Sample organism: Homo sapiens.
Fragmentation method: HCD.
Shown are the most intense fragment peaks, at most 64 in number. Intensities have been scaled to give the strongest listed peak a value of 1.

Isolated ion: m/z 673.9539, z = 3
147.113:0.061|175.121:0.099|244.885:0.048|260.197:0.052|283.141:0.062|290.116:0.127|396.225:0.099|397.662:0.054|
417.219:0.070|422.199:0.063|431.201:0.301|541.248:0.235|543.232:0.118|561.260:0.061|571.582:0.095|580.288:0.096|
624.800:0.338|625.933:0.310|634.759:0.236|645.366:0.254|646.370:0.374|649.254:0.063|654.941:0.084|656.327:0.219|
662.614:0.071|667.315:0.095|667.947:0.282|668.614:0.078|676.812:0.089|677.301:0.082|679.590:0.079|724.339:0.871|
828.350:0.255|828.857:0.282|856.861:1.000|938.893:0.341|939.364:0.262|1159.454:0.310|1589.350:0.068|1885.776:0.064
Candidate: GSYGGMDRDYGHGSYGGQR
Confidence: very high, 99%
Lower-ranked matches: nothing close
Modified residues: none
Chemical formula: C83H118N28O30S
Bond coverage: 12 of 18
Species: Homo sapiens
Measured neutral mass: 2018.840 Da
Order not fixed by the main ion series: G5-D7, R8-D9, Y10-G11, G16-Q18
Matched peaks: y1 175.121, b3-H2O 290.116, y4 417.219, y8-H2O^2 422.199, y8^2 431.201, y10^2 541.248, y16^3 571.582, y5 580.288, y17^3 625.933, y18^3 654.941, y6 667.315, precursor-H2O^3 667.947, y12^2 676.812, y7 724.339, y15^2 828.350, y15^2 isotope 828.857, y16^2 856.861, b9 939.364, b11 1159.454